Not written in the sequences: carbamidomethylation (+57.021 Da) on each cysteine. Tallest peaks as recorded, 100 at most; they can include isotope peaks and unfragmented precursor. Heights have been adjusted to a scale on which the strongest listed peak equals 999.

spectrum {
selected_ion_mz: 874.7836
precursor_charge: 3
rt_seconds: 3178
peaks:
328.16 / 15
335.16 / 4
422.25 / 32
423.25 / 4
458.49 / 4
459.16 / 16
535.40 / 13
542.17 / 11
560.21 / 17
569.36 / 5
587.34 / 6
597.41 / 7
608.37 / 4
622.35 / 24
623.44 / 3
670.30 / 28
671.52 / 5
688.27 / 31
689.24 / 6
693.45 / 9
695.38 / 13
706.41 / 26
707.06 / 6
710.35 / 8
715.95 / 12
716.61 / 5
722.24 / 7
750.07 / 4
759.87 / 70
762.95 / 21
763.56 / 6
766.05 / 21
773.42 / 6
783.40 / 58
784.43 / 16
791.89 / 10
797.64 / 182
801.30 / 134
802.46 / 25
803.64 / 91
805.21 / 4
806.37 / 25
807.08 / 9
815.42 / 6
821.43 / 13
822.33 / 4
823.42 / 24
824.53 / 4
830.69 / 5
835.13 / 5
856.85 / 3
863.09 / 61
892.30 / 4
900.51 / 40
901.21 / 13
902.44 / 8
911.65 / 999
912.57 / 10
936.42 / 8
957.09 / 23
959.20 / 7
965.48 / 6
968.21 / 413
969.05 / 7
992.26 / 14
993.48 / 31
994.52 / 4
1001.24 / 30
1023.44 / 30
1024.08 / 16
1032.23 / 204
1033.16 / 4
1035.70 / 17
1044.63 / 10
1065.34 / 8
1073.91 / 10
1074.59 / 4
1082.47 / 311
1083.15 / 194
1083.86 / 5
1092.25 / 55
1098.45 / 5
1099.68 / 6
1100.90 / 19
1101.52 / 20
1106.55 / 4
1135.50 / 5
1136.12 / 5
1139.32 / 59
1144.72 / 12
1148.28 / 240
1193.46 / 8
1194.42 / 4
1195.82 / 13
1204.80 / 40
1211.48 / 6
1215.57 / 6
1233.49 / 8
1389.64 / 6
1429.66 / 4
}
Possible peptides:
- DFLM(+15.99)AQTPLSLPVSLGDQASISCR (highly likely, 85%)
Formula: C112H184N30O38S2
Monoisotopic mass: 2621.2829 Da
Precursor error: +17.5 ppm
Intensity explained: 7%
Bonds covered: 4 of 23
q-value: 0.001
Observed mass: 2621.329 Da
Order not shown by the fragments: D1-T7, P8-L15, G16-A19, S20-I21, S22-R24
Peaks accounted for:
m/z 422.25: y3 +SCR
m/z 622.35: y5 +SI
m/z 993.48: y9
m/z 900.51: y17(2+)
m/z 823.42: b7
m/z 1001.24: b19(2+)
m/z 706.41: b13-H2O(2+)
m/z 1092.25: b21-H2O(2+)
m/z 423.25: y3 13C
m/z 623.44: y5 13C
m/z 824.53: b7 13C
m/z 994.52: y9 13C

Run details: The sample: organism: Schizosaccharomyces pombe; treatment: mock pull-down. Cleaved with trypsin. Data were collected with CID fragmentation on LTQ Orbitrap. The fragment scans are low resolution (about ±0.5 m/z).